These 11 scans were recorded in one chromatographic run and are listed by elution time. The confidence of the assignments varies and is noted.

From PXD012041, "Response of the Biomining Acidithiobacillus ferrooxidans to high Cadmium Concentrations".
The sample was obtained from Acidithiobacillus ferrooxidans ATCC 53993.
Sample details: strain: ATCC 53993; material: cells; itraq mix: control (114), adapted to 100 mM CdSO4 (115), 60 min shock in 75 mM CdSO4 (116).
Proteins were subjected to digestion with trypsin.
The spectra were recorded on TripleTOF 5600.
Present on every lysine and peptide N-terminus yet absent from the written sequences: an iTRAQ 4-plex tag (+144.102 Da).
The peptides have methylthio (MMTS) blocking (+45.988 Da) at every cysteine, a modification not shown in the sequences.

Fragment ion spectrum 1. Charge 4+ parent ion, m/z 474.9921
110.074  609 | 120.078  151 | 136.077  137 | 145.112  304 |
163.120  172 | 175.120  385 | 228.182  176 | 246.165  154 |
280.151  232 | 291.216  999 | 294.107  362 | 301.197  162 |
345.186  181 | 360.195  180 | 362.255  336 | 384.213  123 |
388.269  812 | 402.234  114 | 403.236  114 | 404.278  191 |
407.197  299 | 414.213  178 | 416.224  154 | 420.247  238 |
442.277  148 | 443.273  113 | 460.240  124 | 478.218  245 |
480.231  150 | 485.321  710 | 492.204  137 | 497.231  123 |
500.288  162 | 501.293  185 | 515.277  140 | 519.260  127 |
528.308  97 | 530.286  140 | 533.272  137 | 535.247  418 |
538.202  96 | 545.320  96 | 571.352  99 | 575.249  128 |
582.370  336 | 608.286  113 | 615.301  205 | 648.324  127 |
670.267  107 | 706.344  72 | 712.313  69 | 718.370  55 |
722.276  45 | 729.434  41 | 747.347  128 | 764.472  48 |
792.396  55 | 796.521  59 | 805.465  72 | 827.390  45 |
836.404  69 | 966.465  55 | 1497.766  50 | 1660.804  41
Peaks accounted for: y1 +K 291.216, y2 +P 388.269, y3 +P 485.321, y4 +P 582.370, b1 +C 294.107, b4 +LAG 535.247
Candidate peptides:
- CLAGATEEAAHAPPPK - 90%
Precursor error: -4.4 ppm
Share of listed intensity explained: 30%
From protein: DUF1641 domain-containing protein (DN052_09355, A0A2W1K283)

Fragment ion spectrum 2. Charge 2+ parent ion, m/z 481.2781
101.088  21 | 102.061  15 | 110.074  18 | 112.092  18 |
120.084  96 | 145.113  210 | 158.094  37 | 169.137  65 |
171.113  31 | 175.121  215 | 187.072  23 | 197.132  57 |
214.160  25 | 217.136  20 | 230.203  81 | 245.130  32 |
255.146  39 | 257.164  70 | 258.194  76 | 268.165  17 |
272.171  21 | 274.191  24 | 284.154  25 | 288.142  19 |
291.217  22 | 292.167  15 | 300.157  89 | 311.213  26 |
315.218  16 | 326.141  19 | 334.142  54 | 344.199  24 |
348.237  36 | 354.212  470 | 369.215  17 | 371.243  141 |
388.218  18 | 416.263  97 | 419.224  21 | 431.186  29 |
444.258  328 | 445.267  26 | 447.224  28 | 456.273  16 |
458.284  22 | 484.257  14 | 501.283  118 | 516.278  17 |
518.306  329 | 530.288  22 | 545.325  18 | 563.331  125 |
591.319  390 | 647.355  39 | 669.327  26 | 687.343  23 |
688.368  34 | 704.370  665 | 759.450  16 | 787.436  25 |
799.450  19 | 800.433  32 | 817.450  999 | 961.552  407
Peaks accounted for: y1 +R 175.121, y2 +V 274.191, y3 +P 371.243, y4 +F 518.306, y5 +E 647.355, y6 +G 704.370, b1 +I 258.194, b2 +G 315.218, b3 +E 444.258, b4 +F 591.319, b5 +P 688.368, b6 +V 787.436, y1-NH3 158.094, y2-NH3 257.164, y3-NH3 354.212, y4-NH3 501.283, y6-NH3 687.343, a1 230.203, a3 416.263, a4 563.331, a6 759.450, internal GE 187.072, internal FP-CO 217.136, internal FP 245.130, internal GEF 334.142, internal FPV 344.199
Candidate peptides:
- IGEFPVR - 99%
Precursor error: -10.2 ppm
Share of listed intensity explained: 57%
From protein: Large ribosomal subunit protein bL9 (rplI, B5EP97)

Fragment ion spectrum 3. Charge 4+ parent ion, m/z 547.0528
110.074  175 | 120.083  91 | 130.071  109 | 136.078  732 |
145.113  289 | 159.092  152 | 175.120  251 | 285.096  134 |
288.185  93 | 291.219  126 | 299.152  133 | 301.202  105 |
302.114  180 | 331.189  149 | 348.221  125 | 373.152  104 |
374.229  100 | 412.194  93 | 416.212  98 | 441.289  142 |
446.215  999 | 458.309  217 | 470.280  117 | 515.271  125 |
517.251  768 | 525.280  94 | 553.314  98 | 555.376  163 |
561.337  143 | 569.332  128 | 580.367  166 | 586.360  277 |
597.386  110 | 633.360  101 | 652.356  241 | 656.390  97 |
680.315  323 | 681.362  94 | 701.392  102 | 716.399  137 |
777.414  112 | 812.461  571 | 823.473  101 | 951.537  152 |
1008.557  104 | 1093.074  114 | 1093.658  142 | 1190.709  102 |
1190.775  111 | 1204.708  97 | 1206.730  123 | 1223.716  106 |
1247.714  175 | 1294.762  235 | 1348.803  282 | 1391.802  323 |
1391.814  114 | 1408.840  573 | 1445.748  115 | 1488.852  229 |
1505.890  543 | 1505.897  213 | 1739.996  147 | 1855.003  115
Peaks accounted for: y1 +R 175.120, y4 +GLL 458.309, y5 +Q 586.360, y7 +PE 812.461, y10²⁺ +AKR 656.390, y11 +P 1408.840, y11³⁺ 470.280, y12 +P 1505.897, y14 +AY 1739.996, y15 +D 1855.003, b1 +W 331.189, b2 +D 446.215, b3 +A 517.251, b4 +Y 680.315, y4-NH3 441.289, y5-NH3 569.332, y8-NH3 951.537, y9-NH3 1223.716, y10-NH3 1294.762, y11-NH3 1391.814, y12-NH3 1488.852, imm(Y) 136.078, imm(W) 159.092
Candidate peptides:
- WDAYPPAKRPEQGLLR - 99%
Precursor error: -10.3 ppm
Share of listed intensity explained: 53%
From protein: 3-isopropylmalate dehydrogenase (leuB, Q56268)

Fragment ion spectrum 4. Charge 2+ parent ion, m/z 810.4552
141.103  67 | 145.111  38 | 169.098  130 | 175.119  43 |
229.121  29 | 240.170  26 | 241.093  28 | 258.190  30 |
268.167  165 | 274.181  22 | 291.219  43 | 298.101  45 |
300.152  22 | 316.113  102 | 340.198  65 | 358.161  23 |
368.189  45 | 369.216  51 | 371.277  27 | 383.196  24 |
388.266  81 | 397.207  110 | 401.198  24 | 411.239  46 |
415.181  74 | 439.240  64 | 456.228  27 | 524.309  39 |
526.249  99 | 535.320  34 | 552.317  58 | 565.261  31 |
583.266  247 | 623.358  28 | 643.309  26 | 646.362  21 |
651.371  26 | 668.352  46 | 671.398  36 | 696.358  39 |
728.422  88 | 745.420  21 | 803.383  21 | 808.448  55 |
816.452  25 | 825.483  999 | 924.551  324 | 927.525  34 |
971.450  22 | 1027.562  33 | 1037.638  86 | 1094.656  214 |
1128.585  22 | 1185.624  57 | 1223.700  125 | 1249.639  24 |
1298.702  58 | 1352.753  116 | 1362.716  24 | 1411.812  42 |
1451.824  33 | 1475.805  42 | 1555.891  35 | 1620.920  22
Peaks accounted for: y1 +K 291.219, y2 +P 388.266, y9 1249.639, y10 +L 1362.716, b1 +L 258.190, b2 +L 371.277, y1-NH3 274.181, y4-H2O 646.362, b6-NH3 825.483
Candidate peptides:
- LLTEQLNEFPK - 50%

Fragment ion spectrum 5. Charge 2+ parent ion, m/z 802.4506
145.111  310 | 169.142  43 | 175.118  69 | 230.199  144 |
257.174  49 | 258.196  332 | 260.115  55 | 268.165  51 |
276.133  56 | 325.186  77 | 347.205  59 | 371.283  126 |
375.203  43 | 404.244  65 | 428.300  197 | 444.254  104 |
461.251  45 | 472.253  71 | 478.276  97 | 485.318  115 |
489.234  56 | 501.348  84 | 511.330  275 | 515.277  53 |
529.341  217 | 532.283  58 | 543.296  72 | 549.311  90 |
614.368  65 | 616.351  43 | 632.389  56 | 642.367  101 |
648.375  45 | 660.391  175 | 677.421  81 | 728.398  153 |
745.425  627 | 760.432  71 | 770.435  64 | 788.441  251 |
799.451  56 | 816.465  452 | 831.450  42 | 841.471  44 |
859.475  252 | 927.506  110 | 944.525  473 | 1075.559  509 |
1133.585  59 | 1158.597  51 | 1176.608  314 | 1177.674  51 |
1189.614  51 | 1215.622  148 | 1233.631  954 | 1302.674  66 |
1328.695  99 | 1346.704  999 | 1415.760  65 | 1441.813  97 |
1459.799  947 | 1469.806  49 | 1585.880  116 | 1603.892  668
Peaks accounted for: y1 +R 175.118, y4 +GFV 478.276, y5 +A 549.311, y6 +V 648.375, y7 +P 745.425, y8 +A 816.465, y9 +Q 944.525, y10 +M 1075.559, y11 +T 1176.608, y12 +G 1233.631, y13 +L 1346.704, b1 +L 258.196, b2 +L 371.283, b3 +G 428.300, b4 +T 529.341, b5 +M 660.391, b6 +Q 788.441, b7 +A 859.475, y4-NH3 461.251, y5-NH3 532.283, y7-NH3 728.398, y8-NH3 799.451, y9-NH3 927.506, y11-H2O 1158.597, y12-H2O 1215.622, y13-H2O 1328.695, b4-H2O 511.330, b5-H2O 642.367, b6-H2O 770.435, b7-H2O 841.471, a1 230.199, a4 501.348, a5 632.389, parent 1603.892, internal APV 268.165, internal AGF 276.133, internal PVAG 325.186, internal VAGF 375.203, internal PVAGF 472.253
Candidate peptides:
- LLGTMQAPVAGFVR - 99%
Precursor error: -10.7 ppm
Share of listed intensity explained: 76%
From protein: Large ribosomal subunit protein uL10 (rplJ, B5ELX0)

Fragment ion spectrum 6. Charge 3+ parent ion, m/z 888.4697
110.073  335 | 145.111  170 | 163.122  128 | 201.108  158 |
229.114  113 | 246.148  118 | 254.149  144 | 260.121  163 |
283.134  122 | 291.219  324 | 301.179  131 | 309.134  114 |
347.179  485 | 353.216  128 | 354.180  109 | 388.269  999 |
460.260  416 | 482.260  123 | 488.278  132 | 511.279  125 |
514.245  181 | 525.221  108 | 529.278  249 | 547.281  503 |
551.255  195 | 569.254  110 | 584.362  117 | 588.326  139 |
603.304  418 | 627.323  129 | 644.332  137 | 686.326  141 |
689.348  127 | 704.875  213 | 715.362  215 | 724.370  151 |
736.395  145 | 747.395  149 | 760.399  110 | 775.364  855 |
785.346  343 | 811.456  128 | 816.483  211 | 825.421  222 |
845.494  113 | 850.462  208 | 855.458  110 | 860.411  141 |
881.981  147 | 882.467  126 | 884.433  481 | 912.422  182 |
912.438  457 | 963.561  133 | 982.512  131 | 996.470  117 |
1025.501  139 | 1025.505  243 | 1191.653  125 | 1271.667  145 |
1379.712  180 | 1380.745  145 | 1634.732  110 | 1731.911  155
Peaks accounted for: y1 +K 291.219, y2 +P 388.269, y6 816.483, b3 +SDL 460.260, b4 +S 547.281, b5 +P 644.332, b6 +M 775.364, b7 +H 912.438, b8 +I 1025.505, y14-NH3²⁺ 811.456, b4-H2O 529.278, a7 884.433, parent-H2O³⁺ 882.467, internal PVG 254.149, internal PVGV 353.216, internal PVGVE 482.260, imm(H) 110.073
Candidate peptides:
- SDLSPMHIPVGVEQNVDITVPK - 90%
Precursor error: -13.9 ppm
Share of listed intensity explained: 44%
From protein: serine-type D-Ala-D-Ala carboxypeptidase (DN052_09190, A0A2W1K2B5)

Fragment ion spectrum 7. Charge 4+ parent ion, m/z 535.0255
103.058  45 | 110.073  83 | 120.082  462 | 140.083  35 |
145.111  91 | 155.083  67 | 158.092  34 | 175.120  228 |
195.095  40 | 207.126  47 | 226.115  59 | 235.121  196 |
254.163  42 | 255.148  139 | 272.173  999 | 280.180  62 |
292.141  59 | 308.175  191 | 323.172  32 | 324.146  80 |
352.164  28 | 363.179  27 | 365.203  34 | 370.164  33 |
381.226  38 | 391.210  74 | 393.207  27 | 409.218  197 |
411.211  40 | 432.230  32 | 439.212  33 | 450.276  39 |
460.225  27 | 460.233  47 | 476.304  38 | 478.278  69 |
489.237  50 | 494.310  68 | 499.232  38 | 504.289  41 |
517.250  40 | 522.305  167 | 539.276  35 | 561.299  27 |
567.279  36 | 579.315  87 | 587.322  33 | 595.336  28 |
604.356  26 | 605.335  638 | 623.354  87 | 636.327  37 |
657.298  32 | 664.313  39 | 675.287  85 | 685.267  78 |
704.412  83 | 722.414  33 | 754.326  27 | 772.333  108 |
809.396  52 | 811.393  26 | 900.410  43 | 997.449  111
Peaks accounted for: y1 +R 175.120, y2 +P 272.173, y7 809.396, y15³⁺ 539.276, b1 +Y 308.175, b2 +T 409.218, b3 +L 522.305, b4 +T 623.354, b5 +V 722.414, y1-NH3 158.092, y2-H2O 254.163, y2-NH3 255.148, b2-H2O 391.210, b3-H2O 504.289, b4-H2O 605.335, b5-H2O 704.412, a1 280.180, a2 381.226, a3 494.310, internal PG 155.083, internal PH-CO 207.126, internal PH 235.121, internal PHG 292.141, internal PGAP 323.172, internal GFF 352.164, internal GAPH 363.179, internal PHGF 439.212, internal PGAPH 460.233, internal PGAPHG 517.250, imm(H) 110.073, imm(F) 120.082, cleaved tag 145.111
Candidate peptides:
- YTLTVFPGAPHGFFADPR - 90%
Precursor error: -8.7 ppm
Share of listed intensity explained: 75%
From protein: Dienelactone hydrolase family protein (DN052_14775, A0A2W1JZP9)

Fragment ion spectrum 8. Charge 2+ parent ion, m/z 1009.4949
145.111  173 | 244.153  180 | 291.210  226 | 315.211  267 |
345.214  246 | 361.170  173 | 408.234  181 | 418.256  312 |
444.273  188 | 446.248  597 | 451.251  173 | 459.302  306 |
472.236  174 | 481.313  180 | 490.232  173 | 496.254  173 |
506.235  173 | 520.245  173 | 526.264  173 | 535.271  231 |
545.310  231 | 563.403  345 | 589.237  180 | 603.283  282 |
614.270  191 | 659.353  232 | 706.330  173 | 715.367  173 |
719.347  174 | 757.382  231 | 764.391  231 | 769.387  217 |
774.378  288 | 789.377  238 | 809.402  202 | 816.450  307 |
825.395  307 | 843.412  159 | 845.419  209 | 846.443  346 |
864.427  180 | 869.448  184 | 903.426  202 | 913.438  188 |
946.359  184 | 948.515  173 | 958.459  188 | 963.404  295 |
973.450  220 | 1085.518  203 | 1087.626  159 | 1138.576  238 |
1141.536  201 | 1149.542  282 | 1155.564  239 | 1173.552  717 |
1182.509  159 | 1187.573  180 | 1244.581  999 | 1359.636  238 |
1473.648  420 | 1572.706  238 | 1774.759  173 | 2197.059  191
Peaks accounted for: y8 963.404, y10 +PL 1173.552, y11 +A 1244.581, y13 +ND 1473.648, y14 +V 1572.706, y16 +AM 1774.759, b2 +VA 315.211, b3 +M 446.248, b4 +V 545.310, b5 +N 659.353, b6 +D 774.378, b7 +A 845.419, y11-NH3²⁺ 614.270, a3 418.256
Candidate peptides:
- VAMVNDAPLPGGECLWR - 90%
Precursor error: +2.3 ppm
Share of listed intensity explained: 33%
From protein: Dihydrolipoamide acetyltransferase component of pyruvate dehydrogenase complex (DN052_11580, A0A2W1K2N6)

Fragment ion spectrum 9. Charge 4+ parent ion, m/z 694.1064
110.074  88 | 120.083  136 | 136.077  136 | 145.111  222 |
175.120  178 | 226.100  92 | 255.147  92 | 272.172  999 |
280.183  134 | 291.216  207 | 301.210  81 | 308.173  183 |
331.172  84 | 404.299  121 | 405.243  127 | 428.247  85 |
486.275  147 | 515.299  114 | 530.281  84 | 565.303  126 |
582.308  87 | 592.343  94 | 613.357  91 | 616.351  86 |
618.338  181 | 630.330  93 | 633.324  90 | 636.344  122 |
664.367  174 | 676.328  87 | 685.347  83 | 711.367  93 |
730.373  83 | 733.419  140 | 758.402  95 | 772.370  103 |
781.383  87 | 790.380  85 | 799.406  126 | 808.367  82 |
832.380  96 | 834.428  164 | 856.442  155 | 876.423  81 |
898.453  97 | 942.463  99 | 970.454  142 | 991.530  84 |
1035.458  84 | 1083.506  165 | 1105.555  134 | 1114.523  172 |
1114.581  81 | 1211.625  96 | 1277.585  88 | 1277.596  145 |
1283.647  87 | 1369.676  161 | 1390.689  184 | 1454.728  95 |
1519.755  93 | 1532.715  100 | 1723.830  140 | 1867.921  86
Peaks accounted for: y1 +R 175.120, y2 +P 272.172, y5 +LID 613.357, y7 +NE 856.442, b1 +Y 308.173, b7 1114.523, b8 +Y 1277.596, b9 +L 1390.689, y2-NH3 255.147, a1 280.183, imm(F) 120.083, imm(Y) 136.077
Candidate peptides:
- YPQYFRDYLQTGIQNELIDPR - 90%
Precursor error: -1.0 ppm
Share of listed intensity explained: 31%
From protein: Ribonucleoside-diphosphate reductase (DN052_09530, A0A2W1KDW0)

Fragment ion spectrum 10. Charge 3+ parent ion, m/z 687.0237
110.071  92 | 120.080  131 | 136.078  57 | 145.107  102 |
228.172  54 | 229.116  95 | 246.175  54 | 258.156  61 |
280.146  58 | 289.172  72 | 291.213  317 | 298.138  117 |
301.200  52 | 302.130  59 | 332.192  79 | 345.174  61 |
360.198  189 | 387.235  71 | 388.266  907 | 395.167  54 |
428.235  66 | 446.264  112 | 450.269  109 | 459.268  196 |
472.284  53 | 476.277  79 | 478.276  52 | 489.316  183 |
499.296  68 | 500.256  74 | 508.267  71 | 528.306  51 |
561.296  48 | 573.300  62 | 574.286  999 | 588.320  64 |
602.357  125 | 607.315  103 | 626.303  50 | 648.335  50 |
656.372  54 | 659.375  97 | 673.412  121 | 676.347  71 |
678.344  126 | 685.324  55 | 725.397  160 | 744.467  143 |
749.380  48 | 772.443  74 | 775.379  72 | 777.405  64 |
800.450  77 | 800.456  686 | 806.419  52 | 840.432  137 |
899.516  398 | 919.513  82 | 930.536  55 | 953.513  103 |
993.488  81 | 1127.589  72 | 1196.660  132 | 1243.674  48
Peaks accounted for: y4 446.264, y7 +AAH 725.397, y8 +D 840.432, y9 +L 953.513, b3 +YGI 478.276, b4 +E 607.315, b5 +A 678.344, b6 +V 777.405, b8 +TD 993.488, imm(H) 110.071, imm(Y) 136.078, cleaved tag 145.107
Candidate peptides:
- YGIEAVTDILDAAHAISR - 90%
Precursor error: -18.2 ppm
Share of listed intensity explained: 14%
From protein: SpoVR family protein (DN052_10850, A0A2W1KNQ6)

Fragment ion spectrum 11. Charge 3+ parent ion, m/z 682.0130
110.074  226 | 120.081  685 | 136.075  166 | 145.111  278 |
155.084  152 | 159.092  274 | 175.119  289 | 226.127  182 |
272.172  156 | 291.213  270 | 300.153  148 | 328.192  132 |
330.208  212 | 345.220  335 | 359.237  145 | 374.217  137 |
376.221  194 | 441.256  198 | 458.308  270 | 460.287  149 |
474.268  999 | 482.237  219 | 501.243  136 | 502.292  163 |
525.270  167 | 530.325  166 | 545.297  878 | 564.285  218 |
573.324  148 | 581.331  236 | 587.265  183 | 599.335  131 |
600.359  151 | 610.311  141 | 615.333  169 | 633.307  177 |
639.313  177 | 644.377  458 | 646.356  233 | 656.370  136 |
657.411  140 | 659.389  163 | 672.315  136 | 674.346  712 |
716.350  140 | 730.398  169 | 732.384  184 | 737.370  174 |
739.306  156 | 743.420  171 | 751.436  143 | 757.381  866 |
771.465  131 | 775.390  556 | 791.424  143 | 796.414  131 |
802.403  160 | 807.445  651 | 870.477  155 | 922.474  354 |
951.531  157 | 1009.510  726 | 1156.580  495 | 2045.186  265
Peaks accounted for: y1 +R 175.119, y3 +GL 345.220, y4 +I 458.308, y5 +W 644.377, y6 +Y 807.445, y7 +D 922.474, y8 +S 1009.510, y9 +F 1156.580, b2 +IT 359.237, b3 +D 474.268, b4 +A 545.297, b5 +E 674.346, b6 +T 775.390, y3-NH3 328.192, b6-H2O 757.381, b7-H2O 870.477, imm(F) 120.081, imm(Y) 136.075, imm(W) 159.092, cleaved tag 145.111
Candidate peptides:
- ITDAETLFSDYWIGLR - 99%
Precursor error: -12.9 ppm
Share of listed intensity explained: 56%
From protein: DUF2249 domain-containing protein (DN052_16055, A0A2W1KB48)